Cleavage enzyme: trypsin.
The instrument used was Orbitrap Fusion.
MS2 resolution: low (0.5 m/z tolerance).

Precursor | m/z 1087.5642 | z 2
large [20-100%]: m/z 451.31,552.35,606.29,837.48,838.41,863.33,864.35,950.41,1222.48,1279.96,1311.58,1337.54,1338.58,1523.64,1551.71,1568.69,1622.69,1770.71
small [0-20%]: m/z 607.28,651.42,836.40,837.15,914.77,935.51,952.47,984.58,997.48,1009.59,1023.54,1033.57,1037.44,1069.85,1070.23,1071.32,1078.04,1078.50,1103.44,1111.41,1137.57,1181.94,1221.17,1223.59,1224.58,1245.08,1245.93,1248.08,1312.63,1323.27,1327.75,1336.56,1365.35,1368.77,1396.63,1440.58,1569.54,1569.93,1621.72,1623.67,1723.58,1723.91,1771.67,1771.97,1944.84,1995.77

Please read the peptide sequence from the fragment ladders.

The precursor, m/z 1087.5642 with charge state 2+, has neutral mass 2173.114 Da.

y ions: C-terminus first, starting mass water plus a proton (19.018):
y1 451.31: +432.29 = K(+304.21)
y2 552.35: +101.04 = T
y3 651.42: +99.07 = V
y4 837.48: +186.06 = W
y5 952.47: +114.99 = D
y6 1023.54: +71.07 = A
y7 1137.57: +114.03 = N
y8 1224.58: +87.01 = S
y9 1311.58: +87.00 = S
y10 1440.58: +129.00 = E
y11 1568.69: +128.11 = Q
y13 1770.71: +202.02 = a gap (could be A + M, or D + S, or T + T, in either order)
Going from the last y ion to the whole peptide (MH+): 403.41 = V with the terminal +304.21

Start at 1.007 (a proton) and follow the b series from the N-terminus:
b ion 606.29: +605.28 = a gap (could be D + W, after taking off the terminal +304.21, in either order)
b ion 863.33: +257.04 = a gap (could be A + W, or C(+57.02) + P, or E + Q, or R + T, in either order)
b ion 950.41: +87.08 = S
b ion 1037.44: +87.03 = S
b ion 1222.48: +185.04 = a gap (could be A + N, or G + Q, in either order)
b ion 1337.54: +115.06 = D
b ion 1523.64: +186.10 = W
b ion 1622.69: +99.05 = V
Remaining mass between the last b ion and MH+ - H2O: 533.42 = a gap (could be K(+304.21) + T, in either order)

Together the steps give [TMTpro]-V[gap 202.02]QESSNADWVTK[TMTpro], with each open stretch written as its mass.

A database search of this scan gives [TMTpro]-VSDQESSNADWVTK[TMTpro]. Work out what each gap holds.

- SD: calculated 202.059, observed 202.02
Whole peptide: calculated 2173.115 Da, measured 2173.114.

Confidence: very strong
What each peak is: 451.31 (y1), 552.35 (y2), 651.42 (y3), 837.48 (y4), 952.47 (y5), 1023.54 (y6), 1137.57 (y7), 1224.58 (y8), 1311.58 (y9), 1440.58 (y10), 1568.69 (y11), 1770.71 (y13), 606.29 (b3), 863.33 (b5), 950.41 (b6), 1037.44 (b7), 1222.48 (b9), 1337.54 (b10), 1523.64 (b11), 1622.69 (b12), 935.51 (y5-NH3), 1551.71 (y11-NH3), 1078.50 (precursor-H2O++), 607.28 (b3 13C), 838.41 (y4 13C), 1223.59 (b9 13C), 1312.63 (y9 13C), 1338.58 (b10 13C), 1569.54 (y11 13C), 1623.67 (b12 13C), 1771.67 (y13 13C)